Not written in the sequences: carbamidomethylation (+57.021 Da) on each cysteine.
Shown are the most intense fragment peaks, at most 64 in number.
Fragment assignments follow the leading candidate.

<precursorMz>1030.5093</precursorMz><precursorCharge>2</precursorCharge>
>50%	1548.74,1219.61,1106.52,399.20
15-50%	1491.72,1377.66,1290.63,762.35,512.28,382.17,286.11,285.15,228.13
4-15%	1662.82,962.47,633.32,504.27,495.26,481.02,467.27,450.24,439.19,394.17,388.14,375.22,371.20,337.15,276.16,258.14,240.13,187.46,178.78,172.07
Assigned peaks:
mz,ion
172.07,NG internal
228.13,b2
258.14,y2-H2O
276.16,y2
285.15,b3
286.11,NGN internal
371.20,a4
375.22,y3
382.17,b4-NH3
399.20,b4
495.26,b5-NH3
504.27,y4
512.28,b5
633.32,y5
762.35,y6
962.47,y8
1106.52,y10
1219.61,y11
1290.63,y12
1377.66,y13
1491.72,y14
1548.74,y15
Sequence: INGNIGNSALGSSIEEEVEK (0.99)
Modifications: none
Error: -1.4 ppm
Explained intensity: 88%
Cleavages seen: 15 of 19
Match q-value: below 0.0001
Source protein: Phosphomethylpyrimidine synthase (thiC, Q9HUJ2)
Residues the ladder does not order: I1-N2, G11-S12, S13-I14, E19-K20

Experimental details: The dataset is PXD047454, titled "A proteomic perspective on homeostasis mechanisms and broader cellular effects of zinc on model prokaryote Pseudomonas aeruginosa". Organism: Pseudomonas aeruginosa PAO1. The sample: material: cells; medium: M9 minimal medium; time: 16 h (mid-log phase). Digestion protease: trypsin. Mass spectrometer: Q Exactive.